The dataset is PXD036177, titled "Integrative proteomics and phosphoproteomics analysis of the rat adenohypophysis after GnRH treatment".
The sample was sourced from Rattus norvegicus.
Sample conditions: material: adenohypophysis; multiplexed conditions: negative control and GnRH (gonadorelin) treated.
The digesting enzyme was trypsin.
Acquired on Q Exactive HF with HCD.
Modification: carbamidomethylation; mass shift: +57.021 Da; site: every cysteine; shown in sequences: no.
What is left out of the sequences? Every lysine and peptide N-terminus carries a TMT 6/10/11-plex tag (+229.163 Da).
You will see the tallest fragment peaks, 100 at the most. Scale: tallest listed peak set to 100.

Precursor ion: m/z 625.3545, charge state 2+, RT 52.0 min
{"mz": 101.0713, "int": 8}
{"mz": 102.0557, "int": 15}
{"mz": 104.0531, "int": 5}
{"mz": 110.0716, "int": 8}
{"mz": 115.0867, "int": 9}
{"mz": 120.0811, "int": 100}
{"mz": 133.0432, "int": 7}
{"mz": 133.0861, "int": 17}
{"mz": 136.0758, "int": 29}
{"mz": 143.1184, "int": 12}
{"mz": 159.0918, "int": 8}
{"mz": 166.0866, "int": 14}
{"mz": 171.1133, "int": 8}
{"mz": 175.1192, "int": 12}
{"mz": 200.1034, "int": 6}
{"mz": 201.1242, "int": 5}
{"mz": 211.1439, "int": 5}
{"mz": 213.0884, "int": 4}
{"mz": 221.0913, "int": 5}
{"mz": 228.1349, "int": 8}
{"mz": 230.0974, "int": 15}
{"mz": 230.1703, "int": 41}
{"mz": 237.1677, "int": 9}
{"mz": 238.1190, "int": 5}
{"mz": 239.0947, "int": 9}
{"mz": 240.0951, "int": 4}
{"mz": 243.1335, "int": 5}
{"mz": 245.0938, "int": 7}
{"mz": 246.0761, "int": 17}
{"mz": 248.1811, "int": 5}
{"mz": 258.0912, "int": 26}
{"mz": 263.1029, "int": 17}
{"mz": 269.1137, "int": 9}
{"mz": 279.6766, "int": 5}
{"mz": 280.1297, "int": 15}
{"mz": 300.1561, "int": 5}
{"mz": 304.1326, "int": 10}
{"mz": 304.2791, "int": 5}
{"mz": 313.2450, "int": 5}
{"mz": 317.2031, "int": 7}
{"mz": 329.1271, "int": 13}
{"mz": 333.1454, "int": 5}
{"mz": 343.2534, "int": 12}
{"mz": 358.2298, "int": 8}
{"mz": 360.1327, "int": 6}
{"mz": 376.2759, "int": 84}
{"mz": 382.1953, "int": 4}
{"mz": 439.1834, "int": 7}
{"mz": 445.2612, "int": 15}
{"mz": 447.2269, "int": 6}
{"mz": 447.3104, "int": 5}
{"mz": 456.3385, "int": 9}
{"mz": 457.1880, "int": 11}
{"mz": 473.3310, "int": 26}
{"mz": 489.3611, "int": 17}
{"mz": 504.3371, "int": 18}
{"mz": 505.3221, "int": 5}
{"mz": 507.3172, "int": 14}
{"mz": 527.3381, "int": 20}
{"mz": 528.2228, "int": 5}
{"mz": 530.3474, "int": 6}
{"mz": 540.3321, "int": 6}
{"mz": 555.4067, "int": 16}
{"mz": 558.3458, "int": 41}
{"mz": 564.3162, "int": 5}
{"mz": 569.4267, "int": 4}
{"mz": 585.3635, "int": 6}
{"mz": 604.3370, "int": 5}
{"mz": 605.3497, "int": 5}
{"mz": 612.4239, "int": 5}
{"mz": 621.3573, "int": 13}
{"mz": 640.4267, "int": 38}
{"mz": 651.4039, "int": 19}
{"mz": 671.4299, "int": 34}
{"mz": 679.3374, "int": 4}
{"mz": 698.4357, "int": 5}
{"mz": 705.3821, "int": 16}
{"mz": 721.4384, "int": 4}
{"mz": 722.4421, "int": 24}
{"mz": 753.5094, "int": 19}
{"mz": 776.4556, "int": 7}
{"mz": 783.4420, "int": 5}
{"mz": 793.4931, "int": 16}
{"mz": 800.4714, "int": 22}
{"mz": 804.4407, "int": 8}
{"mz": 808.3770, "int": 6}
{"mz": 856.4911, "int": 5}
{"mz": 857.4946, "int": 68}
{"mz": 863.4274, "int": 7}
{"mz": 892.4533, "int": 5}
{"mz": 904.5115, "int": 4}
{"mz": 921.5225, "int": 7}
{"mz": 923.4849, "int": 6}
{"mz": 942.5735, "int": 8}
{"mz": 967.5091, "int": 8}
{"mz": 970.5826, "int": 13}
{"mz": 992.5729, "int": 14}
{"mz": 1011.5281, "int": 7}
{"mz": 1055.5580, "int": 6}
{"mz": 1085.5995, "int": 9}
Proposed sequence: QSILEGLNF
Probability correct: 99%
Other candidates: -
Modified residues: only the fixed ones
Calculated monoisotopic mass: 1248.6917 Da
Matched intensity: 33%
Bond coverage: 8 of 8
Cleavage: one end was not made by the enzyme
Order not fixed by the main ion series: none
Assignments: imm(Q) (101.0713), imm(E) (102.0557), imm(F) (120.0811), y1 (166.0866), whole tag (230.1703), y2-NH3 (263.1029), y2 (280.1297), int LEG (300.1561), b1 (358.2298), b2 (445.2612), a3 (530.3474), b3-H2O (540.3321), b3 (558.3458), b4 (671.4299), b5-NH3 (783.4420), b5 (800.4714), b6 (857.4946), b7 (970.5826)